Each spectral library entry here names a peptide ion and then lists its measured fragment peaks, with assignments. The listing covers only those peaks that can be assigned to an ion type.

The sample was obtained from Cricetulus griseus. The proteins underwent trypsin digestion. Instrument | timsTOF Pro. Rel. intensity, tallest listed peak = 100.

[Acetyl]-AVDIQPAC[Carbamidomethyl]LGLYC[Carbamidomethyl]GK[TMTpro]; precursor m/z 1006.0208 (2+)
BEGIN PEAKS
(101.072,5) = immonium Q
(213.125,5) = b(2)
(328.152,22) = b(3)
(329.127,8) = int(PAC[Carbamidomethyl])
(413.241,15) = a(4)
(441.234,17) = b(4)
(451.322,14) = y(1)
(499.237,10) = int(PAC[Carbamidomethyl]LG)
(508.341,12) = y(2)
(668.370,13) = y(3)
(831.441,29) = y(4)
(1001.541,39) = y(6)
(1114.624,13) = y(7)
(1442.755,100) = y(10)
END PEAKS
Probability: 99%